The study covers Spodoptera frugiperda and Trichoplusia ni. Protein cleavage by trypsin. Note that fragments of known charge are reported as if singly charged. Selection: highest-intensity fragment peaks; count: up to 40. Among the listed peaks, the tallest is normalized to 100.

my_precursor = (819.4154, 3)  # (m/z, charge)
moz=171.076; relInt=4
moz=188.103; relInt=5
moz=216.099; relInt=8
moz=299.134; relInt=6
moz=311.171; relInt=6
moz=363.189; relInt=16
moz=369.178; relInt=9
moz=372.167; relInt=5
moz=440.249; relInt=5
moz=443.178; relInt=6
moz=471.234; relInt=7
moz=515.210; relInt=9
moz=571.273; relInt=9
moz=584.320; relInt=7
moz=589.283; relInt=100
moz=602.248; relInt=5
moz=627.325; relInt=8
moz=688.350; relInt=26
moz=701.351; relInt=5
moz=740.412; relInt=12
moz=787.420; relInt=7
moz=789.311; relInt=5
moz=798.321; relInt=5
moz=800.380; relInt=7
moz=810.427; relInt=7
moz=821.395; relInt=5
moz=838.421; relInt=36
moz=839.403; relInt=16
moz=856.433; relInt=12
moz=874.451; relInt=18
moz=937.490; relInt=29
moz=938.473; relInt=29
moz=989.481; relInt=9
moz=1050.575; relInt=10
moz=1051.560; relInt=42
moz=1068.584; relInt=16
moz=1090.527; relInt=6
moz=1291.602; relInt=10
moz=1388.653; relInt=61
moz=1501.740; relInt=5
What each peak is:
- y3 +SEK, 363.189
- y5 +PE, 589.283
- y6 +V, 688.350
- y7 +V, 787.420
- y8 +S, 874.451
- y9 +D, 989.481
- y10 +T, 1090.527
- y12 +SN, 1291.602
- y13 +P, 1388.653
- y14 +I, 1501.740
- b2 +QS, 216.099
- b8, 856.433
- b10 +VI, 1068.584
- y5-18, 571.273
- b3-18, 311.171
- b4-17, 369.178
- b8-18, 838.421
- b8-17, 839.403
- b9-18, 937.490
- b9-17, 938.473
- b10-18, 1050.575
- b10-17, 1051.560
- a2, 188.103
- int PSN, 299.134
- int FSH, 372.167
- int PESE, 443.178
- int VFSH, 471.234
- int PSNTD, 515.210
Candidate sequences:
  QSLGVFSHVIPSNTDSVVPESEK (secure)
PTMs: none
Molecular formula: C107H170N28O38
Precursor error: +0.5 ppm
Intensity explained: 87%
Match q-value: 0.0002
Taxon: Trichoplusia ni
Observed mass: 2455.224 Da
Residues the ladder does not order: Q1-S2, L3-H8, S12-N13, P19-E20, S21-K23